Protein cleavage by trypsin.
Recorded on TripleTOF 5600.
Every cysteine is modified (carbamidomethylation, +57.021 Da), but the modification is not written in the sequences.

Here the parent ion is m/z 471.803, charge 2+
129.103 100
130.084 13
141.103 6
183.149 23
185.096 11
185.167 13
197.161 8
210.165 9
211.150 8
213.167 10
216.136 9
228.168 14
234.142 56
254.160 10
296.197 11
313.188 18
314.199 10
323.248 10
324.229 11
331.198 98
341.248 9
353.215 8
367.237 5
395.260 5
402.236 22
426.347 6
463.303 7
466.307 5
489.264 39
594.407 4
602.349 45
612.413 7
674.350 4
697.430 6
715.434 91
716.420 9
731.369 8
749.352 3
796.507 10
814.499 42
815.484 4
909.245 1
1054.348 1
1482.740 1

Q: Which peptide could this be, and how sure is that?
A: KVIISAPSK - 0.99

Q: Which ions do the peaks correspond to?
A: 129.103 is y_1-H2O; 130.084 is y_1-NH3; 216.136 is y_2-H2O; 228.168 is b_2; 234.142 is y_2; 313.188 is y_3-H2O; 323.248 is b_3-H2O; 324.229 is b_3-NH3; 331.198 is y_3; 341.248 is b_3; 402.236 is y_4; 489.264 is y_5; 594.407 is b_6-H2O; 602.349 is y_6; 612.413 is b_6; 697.430 is y_7-H2O; 715.434 is y_7; 796.507 is b_8; 814.499 is y_8

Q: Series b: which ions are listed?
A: b2, b3, b6 and b8.

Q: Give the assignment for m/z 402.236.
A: Peak m/z 402.236 -> y_4: the last 4 residues (APSK), charge 1+.

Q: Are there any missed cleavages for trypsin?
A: 1 (after K1).

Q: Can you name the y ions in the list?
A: y2, y3, y4, y5, y6, y7 and y8.